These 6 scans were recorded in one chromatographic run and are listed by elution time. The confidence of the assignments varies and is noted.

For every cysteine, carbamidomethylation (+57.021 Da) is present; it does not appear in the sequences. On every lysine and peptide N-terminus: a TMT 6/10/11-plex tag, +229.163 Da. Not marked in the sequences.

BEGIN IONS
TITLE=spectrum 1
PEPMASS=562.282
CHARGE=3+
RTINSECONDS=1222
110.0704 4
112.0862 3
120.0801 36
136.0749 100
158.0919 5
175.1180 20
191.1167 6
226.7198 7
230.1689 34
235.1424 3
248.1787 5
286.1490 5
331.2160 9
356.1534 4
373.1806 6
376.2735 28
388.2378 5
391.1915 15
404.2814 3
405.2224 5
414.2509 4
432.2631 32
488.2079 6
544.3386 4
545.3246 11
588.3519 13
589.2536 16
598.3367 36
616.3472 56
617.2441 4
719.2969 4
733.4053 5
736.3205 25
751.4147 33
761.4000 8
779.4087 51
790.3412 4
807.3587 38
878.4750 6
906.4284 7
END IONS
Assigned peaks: 112.0862 imm(R-NH3); 120.0801 imm(F); 136.0749 imm(Y); 158.0919 y1-NH3; 175.1180 y1; 230.1689 intact tag; 286.1490 y2; 331.2160 b1; 356.1534 y3-NH3; 373.1806 y3; 414.2509 b2-H2O; 432.2631 b2; 488.2079 y4; 588.3519 a4; 589.2536 y5; 598.3367 b4-H2O; 616.3472 b4; 719.2969 y6-NH3; 736.3205 y6; 751.4147 a5; 761.4000 b5-H2O; 779.4087 b5; 807.3587 y7; 878.4750 b6; 906.4284 y8
Suggested sequence: TTPSYVAFTDSE(-18.01)R (45%); else TTPSYVAFTD(-18.01)SER (15%); else TTPSYVAFTDS(-18.01)ER (15%); else TTPSYVAFT(-18.01)DSER (10%)

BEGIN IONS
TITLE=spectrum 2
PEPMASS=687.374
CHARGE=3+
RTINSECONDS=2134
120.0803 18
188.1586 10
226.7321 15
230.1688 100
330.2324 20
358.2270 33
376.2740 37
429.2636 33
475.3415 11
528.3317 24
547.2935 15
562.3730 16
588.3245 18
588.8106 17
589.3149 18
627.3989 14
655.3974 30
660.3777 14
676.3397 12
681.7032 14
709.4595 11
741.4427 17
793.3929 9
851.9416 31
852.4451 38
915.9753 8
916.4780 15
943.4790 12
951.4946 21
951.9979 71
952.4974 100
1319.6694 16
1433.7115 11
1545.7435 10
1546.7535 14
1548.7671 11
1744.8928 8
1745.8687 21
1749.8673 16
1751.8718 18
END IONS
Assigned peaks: 120.0803 imm(F); 230.1688 intact tag; 330.2324 a1; 358.2270 b1; 376.2740 y1; 429.2636 b2; 475.3415 y2; 528.3317 b3; 562.3730 y3; 627.3989 b4; 681.7032 parent-NH3^3+; 741.4427 b5; 851.9416 y13^2+; 852.4451 y13^2+ isotope; 1319.6694 y9; 1433.7115 y10
Suggested sequence: QAVVNPENTFFSVK, carrying a sodium ion in place of a proton (+21.982 Da) at an undetermined site (90%)

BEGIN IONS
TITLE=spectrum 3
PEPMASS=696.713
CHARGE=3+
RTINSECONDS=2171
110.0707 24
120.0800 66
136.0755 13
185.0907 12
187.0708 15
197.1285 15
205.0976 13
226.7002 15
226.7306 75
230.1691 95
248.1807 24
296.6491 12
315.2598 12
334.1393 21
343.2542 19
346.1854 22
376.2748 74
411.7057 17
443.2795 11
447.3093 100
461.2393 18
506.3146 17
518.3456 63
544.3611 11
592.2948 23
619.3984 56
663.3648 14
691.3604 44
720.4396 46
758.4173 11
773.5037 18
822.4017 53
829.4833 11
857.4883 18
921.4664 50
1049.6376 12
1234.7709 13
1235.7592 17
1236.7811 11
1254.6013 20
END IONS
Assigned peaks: 120.0800 imm(F); 187.0708 internal GE; 205.0976 internal FG; 230.1691 intact tag; 334.1393 internal FGE; 376.2748 y1; 447.3093 y2; 518.3456 y3; 592.2948 b3; 619.3984 y4; 663.3648 a4; 691.3604 b4; 720.4396 y5; 822.4017 b5; 921.4664 b6; 1254.6013 b9
Suggested sequence: TNM(+15.99)VMVFGEITTAAK selected as M+1 (99%)
Bond coverage: 10 of 14
Taxon: Arabidopsis thaliana

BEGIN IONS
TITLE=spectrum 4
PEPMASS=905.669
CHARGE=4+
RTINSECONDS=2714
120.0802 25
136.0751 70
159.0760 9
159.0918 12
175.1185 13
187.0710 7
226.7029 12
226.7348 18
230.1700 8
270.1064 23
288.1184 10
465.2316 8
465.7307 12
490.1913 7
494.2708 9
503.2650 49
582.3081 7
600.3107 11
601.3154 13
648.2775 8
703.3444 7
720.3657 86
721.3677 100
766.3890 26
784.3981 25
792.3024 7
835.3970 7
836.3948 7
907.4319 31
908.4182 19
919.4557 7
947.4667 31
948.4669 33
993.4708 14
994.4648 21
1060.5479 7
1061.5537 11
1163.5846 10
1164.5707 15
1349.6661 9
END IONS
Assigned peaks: 120.0802 imm(F); 136.0751 imm(Y); 159.0760 internal TG; 159.0918 imm(W); 175.1185 y1; 187.0710 internal GE; 230.1700 intact tag; 270.1064 internal PGD; 288.1184 internal TGE; 465.2316 internal SYLT; 490.1913 internal PGDYG; 494.2708 y4; 503.2650 b3; 600.3107 b4; 703.3444 y6-NH3; 720.3657 y6; 766.3890 b6-H2O; 784.3981 b6; 835.3970 y7; 947.4667 b7; 948.4669 b7 isotope; 993.4708 y9; 1060.5479 b8; 1163.5846 y11
Suggested sequence: SGEPPSYLTGEFPGDYGWDTAGLSADPETFAR (90%)
Bond coverage: 11 of 31

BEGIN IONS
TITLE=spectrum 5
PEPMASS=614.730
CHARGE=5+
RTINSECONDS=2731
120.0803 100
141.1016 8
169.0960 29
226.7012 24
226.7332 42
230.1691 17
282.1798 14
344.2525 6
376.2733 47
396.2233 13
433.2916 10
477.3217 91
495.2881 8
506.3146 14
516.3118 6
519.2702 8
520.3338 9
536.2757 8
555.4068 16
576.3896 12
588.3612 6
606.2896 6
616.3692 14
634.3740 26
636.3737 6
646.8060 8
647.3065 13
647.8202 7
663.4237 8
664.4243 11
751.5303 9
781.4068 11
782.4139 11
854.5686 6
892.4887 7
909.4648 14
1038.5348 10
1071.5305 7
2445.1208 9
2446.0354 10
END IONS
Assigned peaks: 120.0803 imm(F); 141.1016 internal PA-CO; 169.0960 internal PA; 230.1691 intact tag; 282.1798 internal PAI; 376.2733 y1; 396.2233 internal PAIN; 477.3217 y2; 495.2881 internal PAINV; 506.3146 b2; 576.3896 y3; 634.3740 b3; 663.4237 y4; 781.4068 b4; 892.4887 y6; 909.4648 b5
Suggested sequence: LYQM(+15.99)QQN(+0.98)GTLLFPAINVNDSVTK (70%); else LYQM(+15.99)QQNGTLLFPAIN(+0.98)VNDSVTK (15%)

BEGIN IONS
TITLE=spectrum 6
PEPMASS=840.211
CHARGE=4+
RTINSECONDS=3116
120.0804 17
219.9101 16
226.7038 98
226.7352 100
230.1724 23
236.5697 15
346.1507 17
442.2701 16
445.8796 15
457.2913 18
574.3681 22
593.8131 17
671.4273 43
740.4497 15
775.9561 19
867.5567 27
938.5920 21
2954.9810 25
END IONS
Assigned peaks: 120.0804 imm(F); 230.1724 intact tag; 457.2913 b2; 574.3681 y3; 671.4273 b4; 867.5567 b6; 938.5920 b7
Suggested sequence: INLTPVALM(+15.99)EATCFANTAFGGKPTK selected as M+2 (45%); else INLTPVALM(+15.99)EATCFAN(+0.98)TAFGGKPTK selected as M+1 (15%)

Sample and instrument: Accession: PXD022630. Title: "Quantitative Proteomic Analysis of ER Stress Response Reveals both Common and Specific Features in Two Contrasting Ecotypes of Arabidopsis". The sample comes from Arabidopsis thaliana. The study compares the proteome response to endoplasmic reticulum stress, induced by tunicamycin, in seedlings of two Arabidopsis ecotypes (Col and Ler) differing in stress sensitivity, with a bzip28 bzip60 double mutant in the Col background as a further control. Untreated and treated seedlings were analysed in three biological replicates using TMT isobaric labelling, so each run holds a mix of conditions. Conditions of this sample: material: whole seedlings. Protease for the digest: trypsin. Precursors were fragmented using HCD; instrument: Q Exactive.